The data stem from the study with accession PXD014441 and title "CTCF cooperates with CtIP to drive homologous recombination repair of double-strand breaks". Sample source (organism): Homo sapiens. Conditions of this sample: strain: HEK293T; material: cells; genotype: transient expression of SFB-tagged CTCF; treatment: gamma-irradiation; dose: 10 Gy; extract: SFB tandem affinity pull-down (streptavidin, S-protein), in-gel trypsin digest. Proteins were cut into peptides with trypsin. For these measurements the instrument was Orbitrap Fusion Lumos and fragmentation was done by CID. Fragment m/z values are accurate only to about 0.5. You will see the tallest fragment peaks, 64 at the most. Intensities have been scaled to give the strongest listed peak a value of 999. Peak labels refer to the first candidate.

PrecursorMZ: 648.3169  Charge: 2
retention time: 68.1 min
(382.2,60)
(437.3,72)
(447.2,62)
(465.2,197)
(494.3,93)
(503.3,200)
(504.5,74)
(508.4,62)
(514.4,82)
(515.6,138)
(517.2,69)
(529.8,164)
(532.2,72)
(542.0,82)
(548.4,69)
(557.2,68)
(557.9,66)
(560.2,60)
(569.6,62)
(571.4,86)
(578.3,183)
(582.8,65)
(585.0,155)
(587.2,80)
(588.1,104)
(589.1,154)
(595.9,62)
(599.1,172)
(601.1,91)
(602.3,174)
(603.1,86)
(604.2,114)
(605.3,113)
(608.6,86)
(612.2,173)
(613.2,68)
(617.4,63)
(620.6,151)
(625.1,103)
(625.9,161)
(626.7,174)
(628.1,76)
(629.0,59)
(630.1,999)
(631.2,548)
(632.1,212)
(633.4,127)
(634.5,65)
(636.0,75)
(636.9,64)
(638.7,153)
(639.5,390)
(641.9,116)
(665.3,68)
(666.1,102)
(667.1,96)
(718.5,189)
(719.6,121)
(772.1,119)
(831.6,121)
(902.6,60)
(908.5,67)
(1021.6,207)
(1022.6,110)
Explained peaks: 503.3 y4 | 718.5 y6 +SQ | 831.6 y7 +L | 902.6 y8 +A | 465.2 b4 | 578.3 b5 +L | 665.3 b6 +S | 908.5 b8 +QD | 1021.6 b9 +I | 447.2 b4-H2O | 560.2 b5-H2O | 437.3 a4 | 639.5 p-H2O 2+ | 504.5 y4 isotope | 1022.6 b9 isotope
First choice: [+27.9949]-SFMALSQDIQK
Estimated confidence: 80%
Could also be: S[+27.9949]FMALSQDIQK - 5%
Protein match: Caprin-1 (CAPRIN1, Q14444) | Organism: Homo sapiens | Observed mass: 1294.619 Da